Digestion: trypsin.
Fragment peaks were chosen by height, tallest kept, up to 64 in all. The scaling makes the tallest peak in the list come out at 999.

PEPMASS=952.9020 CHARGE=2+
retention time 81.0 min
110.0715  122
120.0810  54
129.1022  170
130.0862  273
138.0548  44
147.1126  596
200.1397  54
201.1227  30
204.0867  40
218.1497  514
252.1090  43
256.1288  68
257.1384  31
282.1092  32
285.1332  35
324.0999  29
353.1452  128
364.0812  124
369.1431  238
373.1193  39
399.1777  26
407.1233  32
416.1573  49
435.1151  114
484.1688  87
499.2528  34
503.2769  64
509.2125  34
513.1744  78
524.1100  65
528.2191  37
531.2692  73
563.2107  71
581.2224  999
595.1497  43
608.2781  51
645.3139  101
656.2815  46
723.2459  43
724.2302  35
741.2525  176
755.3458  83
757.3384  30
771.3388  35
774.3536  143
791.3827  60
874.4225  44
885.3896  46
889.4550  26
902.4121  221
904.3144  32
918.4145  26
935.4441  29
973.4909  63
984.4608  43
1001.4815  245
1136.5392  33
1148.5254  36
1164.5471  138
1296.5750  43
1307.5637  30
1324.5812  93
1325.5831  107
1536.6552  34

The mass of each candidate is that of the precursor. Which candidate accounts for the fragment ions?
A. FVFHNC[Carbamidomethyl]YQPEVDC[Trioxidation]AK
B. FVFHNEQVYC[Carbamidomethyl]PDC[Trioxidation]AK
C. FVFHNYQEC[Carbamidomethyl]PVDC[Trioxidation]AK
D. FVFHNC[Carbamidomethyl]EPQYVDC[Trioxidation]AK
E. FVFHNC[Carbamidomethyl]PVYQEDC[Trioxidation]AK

The answer is B. Counting the matched b and y ions gives 7 for A, 15 for B, 7 for C, 7 for D and 10 for E.

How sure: fairly high
Peak annotations:
m/z 110.0715: immonium H
m/z 120.0810: immonium F
m/z 129.1022: y_1-H2O
m/z 130.0862: y_1-NH3
m/z 147.1126: y_1
m/z 200.1397: y_2-H2O
m/z 201.1227: y_2-NH3
m/z 218.1497: y_2
m/z 252.1090: int. HN
m/z 257.1384: int. FH-CO
m/z 285.1332: int. FH
m/z 324.0999: int. YC[Carbamidomethyl]
m/z 364.0812: int. PDC[Trioxidation]
m/z 369.1431: y_3
m/z 373.1193: int. C[Carbamidomethyl]PD
m/z 399.1777: int. FHN
m/z 435.1151: int. PDC[Trioxidation]A
m/z 484.1688: y_4
m/z 503.2769: a_4
m/z 509.2125: int. HNEQ
m/z 524.1100: int. C[Carbamidomethyl]PDC[Trioxidation]
m/z 528.2191: int. FHNE
m/z 531.2692: b_4
m/z 563.2107: y_5-H2O
m/z 581.2224: y_5
m/z 645.3139: b_5
m/z 723.2459: y_6-H2O
m/z 724.2302: y_6-NH3
m/z 741.2525: y_6
m/z 774.3536: b_6
m/z 874.4225: a_7
m/z 885.3896: b_7-NH3
m/z 902.4121: b_7
m/z 904.3144: y_7
m/z 973.4909: a_8
m/z 984.4608: b_8-NH3
m/z 1001.4815: b_8
m/z 1164.5471: b_9
m/z 1296.5750: a_10
m/z 1324.5812: b_10
m/z 1325.5831: b_10 iso1
m/z 1536.6552: b_12